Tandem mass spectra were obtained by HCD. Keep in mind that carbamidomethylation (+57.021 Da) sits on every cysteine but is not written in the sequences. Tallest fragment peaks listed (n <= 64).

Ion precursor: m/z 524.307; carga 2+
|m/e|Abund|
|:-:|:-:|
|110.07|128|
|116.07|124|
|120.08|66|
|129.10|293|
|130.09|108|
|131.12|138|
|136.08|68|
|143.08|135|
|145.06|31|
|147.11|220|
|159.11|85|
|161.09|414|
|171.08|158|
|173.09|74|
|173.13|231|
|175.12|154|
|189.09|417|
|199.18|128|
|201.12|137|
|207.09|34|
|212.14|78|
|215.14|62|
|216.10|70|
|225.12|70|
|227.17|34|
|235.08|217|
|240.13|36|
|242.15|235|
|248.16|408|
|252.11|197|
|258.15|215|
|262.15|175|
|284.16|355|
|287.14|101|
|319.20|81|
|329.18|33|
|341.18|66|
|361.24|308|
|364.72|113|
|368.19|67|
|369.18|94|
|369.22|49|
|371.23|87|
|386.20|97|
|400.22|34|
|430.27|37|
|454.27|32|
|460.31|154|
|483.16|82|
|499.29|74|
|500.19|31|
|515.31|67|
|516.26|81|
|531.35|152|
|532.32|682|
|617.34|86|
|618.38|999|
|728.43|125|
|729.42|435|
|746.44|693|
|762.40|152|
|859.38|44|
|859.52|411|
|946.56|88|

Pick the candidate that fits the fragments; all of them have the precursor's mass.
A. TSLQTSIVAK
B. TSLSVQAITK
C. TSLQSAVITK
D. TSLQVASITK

The peptide is TSLQSAVITK (C). The counts of b and y ions that match are 7 for A, 8 for B, 11 for C and 9 for D.

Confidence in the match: secure
Fragment annotation: 618.38 [y6], 746.44 [y7], 729.42 [y7-17], 189.09 [b2], 161.09 [a2], 859.52 [y8], 248.16 [y2], 284.16 [b3-18], 361.24 [y3], 129.10 [y1-18], 242.15 [int. LQ], 173.13 [int. SL-28], 147.11 [y1], 258.15 [int. SAV], 171.08 [b2-18], 460.31 [y4], 531.35 [y5], 201.12 [int. SL], 728.43 [y7-18], 364.72 [y7-18^2], 130.09 [y1-17], 287.14 [int. QSA], 386.20 [int. QSAV], 946.56 [y9], 371.23 [int. SAVI], 216.10 [int. QS], 215.14 [int. IT], 430.27 [y8^2], 240.13 [int. SAV-18], 400.22 [int. LQSA], 329.18 [int. SLQ]